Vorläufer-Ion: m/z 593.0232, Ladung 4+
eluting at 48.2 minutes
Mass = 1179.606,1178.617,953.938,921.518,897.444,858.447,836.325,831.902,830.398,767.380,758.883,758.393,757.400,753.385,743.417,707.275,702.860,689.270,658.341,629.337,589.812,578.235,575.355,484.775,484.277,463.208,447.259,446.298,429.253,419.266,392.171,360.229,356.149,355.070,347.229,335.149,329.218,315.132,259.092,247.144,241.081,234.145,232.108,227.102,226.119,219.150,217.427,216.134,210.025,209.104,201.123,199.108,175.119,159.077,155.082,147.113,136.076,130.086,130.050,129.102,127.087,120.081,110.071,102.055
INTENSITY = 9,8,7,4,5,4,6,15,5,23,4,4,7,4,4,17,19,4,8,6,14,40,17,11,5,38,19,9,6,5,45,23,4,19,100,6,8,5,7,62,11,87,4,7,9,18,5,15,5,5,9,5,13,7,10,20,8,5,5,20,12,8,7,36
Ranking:
- GPAEEEKRPLAPEEEEDAGC(cam)R - 99%
Modified residues: carbamidomethylation on C20
Theoretical neutral mass: 2368.0601 Da
Matched intensity: 36%
Bond coverage: 12 of 20
Protein: Protein FAM131B (FAM131B, Q86XD5)
Residues: 271-291
Species: Homo sapiens
Precursor neutral mass: 2368.064 Da
Order not fixed by the main ion series: G1-P2, E4-R8, P9-A11, P12-E13
Matched peaks:
102.055,Imm-E
127.087,a2
155.082,b2
175.119,y1
226.119,b3
232.108,y4²⁺
335.149,y2
392.171,y3
463.208,y4
578.235,y5
589.812,b11²⁺
629.337,b12-H2O²⁺
689.270,y6-H2O
702.860,b13²⁺
707.275,y6
767.380,b14²⁺
831.902,b15²⁺
836.325,y7
897.444,b8
953.938,b17²⁺
1178.617,b11

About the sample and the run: The sample originates from Homo sapiens. Tissue lysed in 5% SDS, S-Trap digestion with trypsin, nanoUPLC C18 (T3 HSS) 150 min gradient, Q Exactive HFX, data-dependent acquisition Top20. Experimental condition: material: brain tissue; clinical group: idiopathic Parkinson's disease. Proteins were subjected to digestion with trypsin. These are HCD spectra.